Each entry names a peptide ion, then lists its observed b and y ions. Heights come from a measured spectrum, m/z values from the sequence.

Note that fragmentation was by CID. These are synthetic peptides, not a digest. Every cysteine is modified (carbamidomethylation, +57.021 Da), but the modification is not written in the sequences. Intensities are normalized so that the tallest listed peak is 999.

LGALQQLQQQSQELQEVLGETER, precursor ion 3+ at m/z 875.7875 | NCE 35
{296.140, 10} y5++
{304.162, 20} y2
{355.234, 30} b4
{402.217, 20} y7++
{405.209, 161} y3
{466.738, 30} y8++
{483.293, 61} b5
{530.767, 20} y9++
{534.252, 182} y4
{587.309, 30} y10++
{591.273, 999} y5
{611.351, 61} b6
{651.830, 20} y11++
{704.357, 313} y6
{715.860, 50} y12++
{724.435, 141} b7
{759.376, 61} y13++
{803.426, 151} y7
{823.405, 101} y14++
{852.494, 222} b8
{887.434, 20} y15++
{932.468, 111} y8
{951.464, 81} y16++
{980.552, 101} b9
{1008.006, 40} y17++
{1060.527, 91} y9
{1072.035, 71} y18++
{1108.611, 101} b10
{1136.064, 61} y19++
{1173.611, 50} y10
{1192.606, 61} y20++
{1195.643, 40} b11
{1228.125, 30} y21++
{1256.635, 20} y22++
{1302.654, 20} y11
{1323.702, 40} b12
{1452.744, 50} b13
{1565.828, 61} b14
{1693.887, 10} b15

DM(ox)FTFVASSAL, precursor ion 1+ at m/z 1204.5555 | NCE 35
{658.254, 36} b5
{694.377, 91} y7
{757.323, 345} b6
{828.360, 509} b7
{915.392, 345} b8
{942.493, 36} y9
{1002.424, 436} b9
{1073.461, 999} b10
{1089.529, 109} y10

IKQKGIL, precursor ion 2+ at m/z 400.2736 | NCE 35
{132.102, 110} y1
{242.186, 270} b2
{245.186, 30} y2
{278.184, 20} b5++
{302.207, 20} y3
{334.726, 869} b6++
{343.732, 709} y6++
{370.245, 90} b3
{430.302, 120} y4
{498.340, 100} b4
{555.361, 150} b5
{558.361, 999} y5
{668.445, 340} b6
{686.456, 240} y6

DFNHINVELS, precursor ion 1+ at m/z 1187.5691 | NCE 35
{514.204, 160} b4
{627.289, 360} b5
{741.331, 310} b6
{811.431, 60} y7
{840.400, 729} b7
{925.474, 40} y8
{969.442, 699} b8
{1072.542, 60} y9
{1082.526, 999} b9

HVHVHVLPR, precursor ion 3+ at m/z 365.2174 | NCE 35
{175.119, 60} y1
{187.600, 50} b3++
{237.135, 410} b2
{242.666, 20} y4++
{272.172, 160} y2
{305.664, 739} b5++
{311.195, 829} y5++
{355.198, 260} b6++
{374.194, 80} b3
{385.256, 529} y3
{411.740, 110} b7++
{429.259, 300} y7++
{460.267, 20} b8++
{473.262, 260} b4
{478.793, 300} y8++
{484.324, 999} y4
{610.321, 70} b5
{621.383, 190} y5
{720.452, 50} y6

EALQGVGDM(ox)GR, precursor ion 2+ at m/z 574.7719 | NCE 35
{201.087, 30} b2
{232.140, 30} y2
{314.171, 40} b3
{379.176, 60} y3
{418.190, 130} y8++
{442.230, 80} b4
{474.732, 240} y9++
{494.203, 90} y4
{499.251, 30} b5
{510.251, 10} y10++
{551.224, 999} y5
{598.320, 110} b6
{650.293, 110} y6
{655.341, 20} b7
{707.314, 669} y7
{770.368, 20} b8
{835.373, 150} y8
{917.403, 10} b9
{948.457, 20} y9

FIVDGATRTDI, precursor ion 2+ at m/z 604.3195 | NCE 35
{247.129, 50} y2
{261.160, 410} b2
{303.166, 20} y5++
{348.177, 80} y3
{360.228, 160} b3
{424.709, 10} y8++
{430.735, 70} b8++
{474.243, 310} y9++
{475.255, 210} b4
{481.259, 60} b9++
{504.278, 290} y4
{530.785, 120} y10++
{532.277, 50} b5
{538.772, 999} b10++
{676.362, 110} y6
{704.361, 70} b7
{733.384, 340} y7
{848.411, 619} y8
{860.462, 250} b8
{947.479, 989} y9
{961.510, 170} b9
{1060.563, 30} y10
{1076.537, 120} b10

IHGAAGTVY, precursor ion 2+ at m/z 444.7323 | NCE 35
{182.081, 539} y1
{281.150, 80} y2
{354.195, 150} b8++
{379.209, 70} b4
{388.190, 20} y8++
{507.267, 10} b6
{510.256, 10} y5
{608.315, 150} b7
{707.383, 999} b8